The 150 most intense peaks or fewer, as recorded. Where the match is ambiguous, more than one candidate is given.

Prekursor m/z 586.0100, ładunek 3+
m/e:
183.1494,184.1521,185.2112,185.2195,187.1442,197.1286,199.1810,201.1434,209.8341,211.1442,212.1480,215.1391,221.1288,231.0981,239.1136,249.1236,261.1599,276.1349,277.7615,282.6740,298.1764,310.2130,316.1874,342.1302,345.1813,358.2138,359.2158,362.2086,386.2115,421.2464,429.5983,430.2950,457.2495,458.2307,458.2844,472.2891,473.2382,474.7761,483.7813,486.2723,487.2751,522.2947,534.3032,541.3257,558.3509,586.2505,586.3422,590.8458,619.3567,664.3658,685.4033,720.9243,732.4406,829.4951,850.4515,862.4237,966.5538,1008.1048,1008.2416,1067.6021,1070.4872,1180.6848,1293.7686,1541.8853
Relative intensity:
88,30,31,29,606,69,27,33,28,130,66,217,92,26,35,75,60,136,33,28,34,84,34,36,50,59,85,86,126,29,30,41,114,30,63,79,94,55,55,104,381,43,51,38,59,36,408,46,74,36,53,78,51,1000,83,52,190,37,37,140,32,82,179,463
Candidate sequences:
  TLTFLLTHPLFPLSR [99%]
Modified residues: none | Formula: C85H134N20O20 | Mass error: -0.1 ppm | Matched intensity: 61% | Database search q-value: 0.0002 | Protein: U3 small nucleolar RNA-associated protein 8 (UTP8, P53276) | Protein positions: 522-536 | Protein's organism: Saccharomyces cerevisiae | Measured neutral mass: 1755.008 Da | Stretches of unproven order: T1-L2, P12-R15
Ion assignments: 183.1494 [int PL-CO], 184.1521 [int PL-CO isotope], 187.1442 [a2], 197.1286 [b2-H2O], 211.1442 [int PL], 215.1391 [b2], 221.1288 [int TF-CO], 239.1136 [int TH], 249.1236 [int TF], 261.1599 [int FL], 298.1764 [b3-H2O], 316.1874 [b3], 358.2138 [int PLF], 362.2086 [int LTF], 472.2891 [y4], 474.7761 [y8-H2O++], 483.7813 [y8++], 534.3032 [y9++], 590.8458 [y10++], 619.3567 [y5], 720.9243 [y12++], 732.4406 [y6], 829.4951 [y7], 966.5538 [y8], 1067.6021 [y9], 1180.6848 [y10], 1293.7686 [y11], 1541.8853 [y13]

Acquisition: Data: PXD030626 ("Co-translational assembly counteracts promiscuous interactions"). Sample origin: Saccharomyces cerevisiae. The study asks whether structural motifs in yeast nucleoporins drive co-translational assembly of nuclear pore subcomplexes. Quantitative mass spectrometry of StrepII-tagged Nsp1 pull-downs compared complex composition between Nup57 wild-type and Nup57 mutant strains (alpha-beta domain deletion and CCS1 chimeras with Nup82). The sample: material: affinity pull-down eluate. Cleaved with trypsin. The instrument was Orbitrap Fusion Lumos. Processing: isotope clusters collapsed and converted to charge 1; other peaks left as measured.